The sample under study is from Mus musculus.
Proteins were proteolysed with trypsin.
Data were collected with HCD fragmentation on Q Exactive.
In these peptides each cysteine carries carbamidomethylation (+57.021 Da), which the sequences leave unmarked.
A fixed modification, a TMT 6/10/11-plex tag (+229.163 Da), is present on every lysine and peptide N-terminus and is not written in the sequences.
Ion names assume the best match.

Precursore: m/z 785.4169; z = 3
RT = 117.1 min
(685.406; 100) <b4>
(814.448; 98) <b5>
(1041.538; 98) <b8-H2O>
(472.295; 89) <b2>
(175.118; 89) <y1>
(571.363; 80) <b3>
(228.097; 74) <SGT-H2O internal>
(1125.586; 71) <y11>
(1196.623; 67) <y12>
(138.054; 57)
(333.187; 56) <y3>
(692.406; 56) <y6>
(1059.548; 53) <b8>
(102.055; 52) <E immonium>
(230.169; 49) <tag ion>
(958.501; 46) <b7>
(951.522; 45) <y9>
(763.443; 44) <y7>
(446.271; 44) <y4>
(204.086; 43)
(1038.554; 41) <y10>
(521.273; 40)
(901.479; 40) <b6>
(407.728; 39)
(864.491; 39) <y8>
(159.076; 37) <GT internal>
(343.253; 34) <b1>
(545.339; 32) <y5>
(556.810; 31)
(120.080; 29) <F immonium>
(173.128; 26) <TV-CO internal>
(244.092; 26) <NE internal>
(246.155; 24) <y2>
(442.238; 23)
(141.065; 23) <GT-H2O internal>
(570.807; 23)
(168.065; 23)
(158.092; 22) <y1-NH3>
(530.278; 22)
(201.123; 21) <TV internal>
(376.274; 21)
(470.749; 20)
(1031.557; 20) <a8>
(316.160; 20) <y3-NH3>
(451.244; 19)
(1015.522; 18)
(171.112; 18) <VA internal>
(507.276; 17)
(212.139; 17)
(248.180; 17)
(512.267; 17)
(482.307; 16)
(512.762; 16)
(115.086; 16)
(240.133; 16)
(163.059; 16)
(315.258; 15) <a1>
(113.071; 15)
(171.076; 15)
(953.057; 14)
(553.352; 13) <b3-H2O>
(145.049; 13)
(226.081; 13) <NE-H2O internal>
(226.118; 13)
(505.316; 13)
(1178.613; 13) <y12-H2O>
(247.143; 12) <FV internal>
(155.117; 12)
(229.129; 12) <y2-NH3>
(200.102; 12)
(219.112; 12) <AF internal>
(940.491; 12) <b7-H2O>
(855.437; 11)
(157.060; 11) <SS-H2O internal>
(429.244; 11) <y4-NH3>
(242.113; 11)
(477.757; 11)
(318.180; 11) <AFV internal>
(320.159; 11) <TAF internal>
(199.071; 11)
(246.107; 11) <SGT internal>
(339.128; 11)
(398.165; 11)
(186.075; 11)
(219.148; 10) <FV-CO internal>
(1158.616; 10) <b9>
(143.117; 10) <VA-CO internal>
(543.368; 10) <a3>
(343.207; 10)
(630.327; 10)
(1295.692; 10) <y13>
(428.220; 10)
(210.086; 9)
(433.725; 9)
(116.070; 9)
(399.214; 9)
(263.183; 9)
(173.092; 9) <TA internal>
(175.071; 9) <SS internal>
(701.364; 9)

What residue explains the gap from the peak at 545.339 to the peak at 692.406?
The gap is 147.067, which matches phenylalanine (F), residue mass 147.068.

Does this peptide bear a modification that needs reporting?
Modifications to report: none.

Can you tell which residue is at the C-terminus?
R = arginine.

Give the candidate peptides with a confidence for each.
IEVNESGTVASSSTAFVISAR, very strong, 99%